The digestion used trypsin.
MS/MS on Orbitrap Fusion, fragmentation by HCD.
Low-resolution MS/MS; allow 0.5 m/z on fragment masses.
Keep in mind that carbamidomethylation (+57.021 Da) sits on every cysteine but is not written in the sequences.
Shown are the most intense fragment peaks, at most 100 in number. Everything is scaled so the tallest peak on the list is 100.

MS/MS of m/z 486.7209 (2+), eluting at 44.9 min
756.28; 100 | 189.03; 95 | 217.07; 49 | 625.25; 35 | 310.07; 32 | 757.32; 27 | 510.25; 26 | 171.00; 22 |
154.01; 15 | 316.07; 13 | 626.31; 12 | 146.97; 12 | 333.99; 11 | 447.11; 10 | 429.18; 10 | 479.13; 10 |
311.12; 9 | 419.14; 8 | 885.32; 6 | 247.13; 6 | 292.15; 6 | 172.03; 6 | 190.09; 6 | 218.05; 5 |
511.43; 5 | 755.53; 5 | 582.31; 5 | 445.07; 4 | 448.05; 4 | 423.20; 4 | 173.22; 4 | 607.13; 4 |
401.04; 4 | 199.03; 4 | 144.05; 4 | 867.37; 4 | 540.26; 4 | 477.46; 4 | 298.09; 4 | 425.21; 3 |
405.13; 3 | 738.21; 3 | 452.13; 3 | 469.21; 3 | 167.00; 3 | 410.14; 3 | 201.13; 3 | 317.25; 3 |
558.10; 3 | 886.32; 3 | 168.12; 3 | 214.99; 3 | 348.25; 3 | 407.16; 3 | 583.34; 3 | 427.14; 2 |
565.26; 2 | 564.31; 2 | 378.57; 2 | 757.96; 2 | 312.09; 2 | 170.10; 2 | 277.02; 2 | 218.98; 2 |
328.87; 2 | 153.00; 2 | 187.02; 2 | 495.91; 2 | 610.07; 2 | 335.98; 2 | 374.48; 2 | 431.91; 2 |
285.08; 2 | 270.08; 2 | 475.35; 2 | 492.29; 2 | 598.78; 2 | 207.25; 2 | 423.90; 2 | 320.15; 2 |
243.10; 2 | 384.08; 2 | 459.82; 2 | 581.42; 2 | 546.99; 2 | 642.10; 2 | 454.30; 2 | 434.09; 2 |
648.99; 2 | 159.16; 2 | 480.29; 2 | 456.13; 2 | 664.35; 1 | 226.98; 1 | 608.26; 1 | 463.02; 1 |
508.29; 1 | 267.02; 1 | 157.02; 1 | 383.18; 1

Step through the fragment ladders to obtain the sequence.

The neutral mass calculated from the precursor m/z 486.7209 and charge 2+ is 971.427 Da.

The y-ion series, read from the C-terminus, with a start of 19.018 (water plus a proton):
y1 146.97: +127.95 = K/Q
y2 310.07: +163.10 = Y
y3 423.20: +113.13 = L/I
y4 510.25: +87.05 = S
y5 625.25: +115.00 = D
y6 756.28: +131.03 = M
y7 885.32: +129.04 = E
From the last y ion up to MH+: 87.11 = S

Assigned peptide SEMDSLYK, theoretical mass 971.427 Da. Caveat: nothing in these steps tells L from I or K from Q.

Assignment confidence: 0.99
Interpreted peaks:
- y1+, 146.97
- a2+, 189.03
- b2-H2O+, 199.03
- b2+, 217.07
- y2+, 310.07
- y3+, 423.20
- b4-H2O+, 445.07
- y4+, 510.25
- y4+ M+1, 511.43
- y5+, 625.25
- y5+ M+1, 626.31
- y6+, 756.28
- y6+ M+1, 757.32
- y7-H2O+, 867.37
- y7+, 885.32
- y7+ M+1, 886.32